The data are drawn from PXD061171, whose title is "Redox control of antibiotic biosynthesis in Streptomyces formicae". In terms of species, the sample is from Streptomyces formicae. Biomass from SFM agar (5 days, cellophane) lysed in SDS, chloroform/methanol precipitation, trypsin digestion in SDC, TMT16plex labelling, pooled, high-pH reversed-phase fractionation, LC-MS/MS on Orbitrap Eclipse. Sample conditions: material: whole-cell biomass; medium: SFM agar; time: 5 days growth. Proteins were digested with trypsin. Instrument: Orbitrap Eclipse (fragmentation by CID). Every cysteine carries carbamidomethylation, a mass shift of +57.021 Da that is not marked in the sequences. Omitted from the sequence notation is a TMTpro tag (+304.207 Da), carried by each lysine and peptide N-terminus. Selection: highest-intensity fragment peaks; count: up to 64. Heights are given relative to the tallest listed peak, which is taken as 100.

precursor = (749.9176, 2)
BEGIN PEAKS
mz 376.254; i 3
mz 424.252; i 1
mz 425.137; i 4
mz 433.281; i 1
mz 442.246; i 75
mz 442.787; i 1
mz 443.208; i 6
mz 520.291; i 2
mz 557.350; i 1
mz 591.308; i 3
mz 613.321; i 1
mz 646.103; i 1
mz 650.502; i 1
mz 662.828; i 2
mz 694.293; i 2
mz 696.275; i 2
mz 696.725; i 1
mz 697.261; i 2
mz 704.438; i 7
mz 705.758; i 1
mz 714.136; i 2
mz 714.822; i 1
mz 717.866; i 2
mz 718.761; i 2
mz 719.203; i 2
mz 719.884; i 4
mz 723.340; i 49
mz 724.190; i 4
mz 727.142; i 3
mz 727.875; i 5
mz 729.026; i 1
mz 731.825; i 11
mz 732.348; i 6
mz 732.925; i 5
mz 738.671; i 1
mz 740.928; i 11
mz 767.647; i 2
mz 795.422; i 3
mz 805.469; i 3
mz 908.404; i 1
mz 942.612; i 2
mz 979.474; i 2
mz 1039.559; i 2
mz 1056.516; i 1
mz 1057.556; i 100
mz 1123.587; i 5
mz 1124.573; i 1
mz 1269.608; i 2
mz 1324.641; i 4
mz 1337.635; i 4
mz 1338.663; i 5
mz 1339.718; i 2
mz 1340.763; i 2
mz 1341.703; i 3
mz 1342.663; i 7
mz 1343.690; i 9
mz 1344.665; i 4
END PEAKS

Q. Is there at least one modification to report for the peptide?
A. No.

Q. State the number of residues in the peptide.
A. Length: 12 residues.

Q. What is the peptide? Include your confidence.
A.
#1 AGSAITHDPAVR: 0.99

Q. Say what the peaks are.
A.
m/z 1057.556: b8
m/z 740.928: prec-H2O++
m/z 704.438: b5
m/z 1123.587: y11
m/z 795.422: y7
m/z 376.254: b1
m/z 805.469: b6
m/z 520.291: b3
m/z 1039.559: b8-H2O
m/z 433.281: b2
m/z 1124.573: y11 13C
m/z 613.321: b10++

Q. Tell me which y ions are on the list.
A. y7 and y11.

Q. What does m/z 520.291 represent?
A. The peak at m/z 520.291 belongs to b3, i.e. the first 3 residues (AGS), charge 1+.

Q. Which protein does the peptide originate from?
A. 5-methyltetrahydropteroyltriglutamate--homocysteine methyltransferase (metE, A0A291QLD3), residues 397 to 408.